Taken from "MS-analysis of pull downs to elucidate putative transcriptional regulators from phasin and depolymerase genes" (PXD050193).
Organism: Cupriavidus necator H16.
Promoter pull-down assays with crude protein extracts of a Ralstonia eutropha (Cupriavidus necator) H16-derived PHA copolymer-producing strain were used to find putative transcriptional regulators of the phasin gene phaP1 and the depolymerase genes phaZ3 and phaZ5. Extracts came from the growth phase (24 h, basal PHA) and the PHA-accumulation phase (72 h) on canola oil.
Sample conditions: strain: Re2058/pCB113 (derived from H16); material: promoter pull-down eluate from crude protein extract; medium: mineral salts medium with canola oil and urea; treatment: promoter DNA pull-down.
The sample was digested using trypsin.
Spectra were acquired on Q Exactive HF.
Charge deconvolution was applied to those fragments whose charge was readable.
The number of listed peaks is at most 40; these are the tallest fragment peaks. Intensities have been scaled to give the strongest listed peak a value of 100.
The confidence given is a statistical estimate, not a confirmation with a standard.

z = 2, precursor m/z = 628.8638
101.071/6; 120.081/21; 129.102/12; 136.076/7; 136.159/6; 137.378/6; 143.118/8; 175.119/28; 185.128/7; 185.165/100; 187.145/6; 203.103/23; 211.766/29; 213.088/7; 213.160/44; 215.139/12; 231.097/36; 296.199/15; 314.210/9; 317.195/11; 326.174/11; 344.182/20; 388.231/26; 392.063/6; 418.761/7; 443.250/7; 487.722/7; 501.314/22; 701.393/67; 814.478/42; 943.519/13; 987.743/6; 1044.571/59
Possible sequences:
- VLTELAELAAAR, probability 99%
Mods: none | Calculated mass: 1255.7136 Da | Bonds covered: 8 of 11 | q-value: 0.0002 | Measured neutral mass: 1255.713 Da
Peak assignments: y1 (175.119), y3 (317.195), y4 (388.231), y5 (501.314), y7 (701.393), y8 (814.478), y9 (943.519), y10 (1044.571), b2 (213.160), b3 (314.210), b4 (443.250), b3-H2O (296.199), a2 (185.165), int(LA) (185.128), int(LT-CO) (187.145), int(TE-CO) (203.103), int(TE-H2O) (213.088), int(LT) (215.139), int(TE) (231.097), int(LTE-H2O) (326.174), int(LTE) (344.182)